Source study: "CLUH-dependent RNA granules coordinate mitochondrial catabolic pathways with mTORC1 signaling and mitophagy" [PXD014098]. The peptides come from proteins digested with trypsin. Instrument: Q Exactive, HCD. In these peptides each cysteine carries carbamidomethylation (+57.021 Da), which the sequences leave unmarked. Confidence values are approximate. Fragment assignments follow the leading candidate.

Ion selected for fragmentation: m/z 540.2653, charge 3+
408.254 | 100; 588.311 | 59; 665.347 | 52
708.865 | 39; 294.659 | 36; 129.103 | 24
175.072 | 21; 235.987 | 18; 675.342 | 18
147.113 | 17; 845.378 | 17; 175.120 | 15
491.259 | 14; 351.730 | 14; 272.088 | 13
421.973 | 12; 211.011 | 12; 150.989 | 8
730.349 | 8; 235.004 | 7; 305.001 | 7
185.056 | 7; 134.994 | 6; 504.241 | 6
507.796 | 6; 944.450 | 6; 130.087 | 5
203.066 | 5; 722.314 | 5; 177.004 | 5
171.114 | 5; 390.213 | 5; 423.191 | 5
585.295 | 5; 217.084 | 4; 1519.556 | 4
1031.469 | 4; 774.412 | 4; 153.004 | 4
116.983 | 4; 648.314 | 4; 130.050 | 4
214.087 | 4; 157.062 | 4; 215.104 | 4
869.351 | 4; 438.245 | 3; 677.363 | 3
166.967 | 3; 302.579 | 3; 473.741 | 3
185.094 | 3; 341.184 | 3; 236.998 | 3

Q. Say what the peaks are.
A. y1+ +R 175.120, y3+ +SQ 390.213, y4+ +T 491.259, y5+ +P 588.311, y5++ 294.659, y6+ +S 675.342, y7+ +V 774.412, y12++ 665.347, y13++ +S 708.865, b2+ +DS 203.066, b7+ 730.349, b8+ +D 845.378, b8++ 423.191, b9+ +V 944.450, b10+ +S 1031.469, b2-H2O+ 185.056, b3-H2O+ 272.088, a2+ 175.072, SP internal 185.094, VD internal 215.104

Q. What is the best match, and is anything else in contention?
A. DSSGQRVDVSPTSQR
Confidence: very high